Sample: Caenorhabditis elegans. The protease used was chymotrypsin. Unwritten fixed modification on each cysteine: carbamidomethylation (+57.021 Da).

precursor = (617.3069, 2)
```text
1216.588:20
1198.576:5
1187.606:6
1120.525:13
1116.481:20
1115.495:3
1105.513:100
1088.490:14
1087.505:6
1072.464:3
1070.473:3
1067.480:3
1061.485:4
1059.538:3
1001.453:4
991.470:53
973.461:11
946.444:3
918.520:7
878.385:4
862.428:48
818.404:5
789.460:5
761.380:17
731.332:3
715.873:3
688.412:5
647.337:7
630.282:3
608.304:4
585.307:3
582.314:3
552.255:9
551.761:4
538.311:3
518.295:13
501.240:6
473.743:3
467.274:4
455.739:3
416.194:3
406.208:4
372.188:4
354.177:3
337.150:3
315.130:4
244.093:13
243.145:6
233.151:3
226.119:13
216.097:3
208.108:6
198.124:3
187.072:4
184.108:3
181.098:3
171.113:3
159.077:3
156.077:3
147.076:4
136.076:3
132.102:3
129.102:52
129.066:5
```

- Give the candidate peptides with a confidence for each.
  {"KNETNERETL": "99%"}

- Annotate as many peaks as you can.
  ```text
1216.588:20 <?>
1198.576:5 <?>
1187.606:6 <?>
1120.525:13 <?>
1116.481:20 <?>
1115.495:3 <?>
1105.513:100 <y9>
1088.490:14 <y9-NH3>
1087.505:6 <y9-H2O>
1072.464:3 <?>
1070.473:3 <?>
1067.480:3 <?>
1061.485:4 <?>
1059.538:3 <?>
1001.453:4 <?>
991.470:53 <y8>
973.461:11 <y8-H2O>
946.444:3 <?>
918.520:7 <?>
878.385:4 <?>
862.428:48 <y7>
818.404:5 <?>
789.460:5 <?>
761.380:17 <y6>
731.332:3 <?>
715.873:3 <?>
688.412:5 <?>
647.337:7 <y5>
630.282:3 <?>
608.304:4 <prec-H2O^2>
585.307:3 <?>
582.314:3 <?>
552.255:9 <?>
551.761:4 <b9^2>
538.311:3 <?>
518.295:13 <y4>
501.240:6 <b8^2>
473.743:3 <?>
467.274:4 <?>
455.739:3 <?>
416.194:3 <?>
406.208:4 <?>
372.188:4 <b3>
354.177:3 <b3-H2O>
337.150:3 <?>
315.130:4 <?>
244.093:13 <NE internal>
243.145:6 <b2>
233.151:3 <y2>
226.119:13 <b2-NH3>
216.097:3 <TN internal>
208.108:6 <?>
198.124:3 <?>
187.072:4 <?>
184.108:3 <?>
181.098:3 <?>
171.113:3 <?>
159.077:3 <?>
156.077:3 <?>
147.076:4 <?>
136.076:3 <?>
132.102:3 <y1>
129.102:52 <?>
129.066:5 <?>
```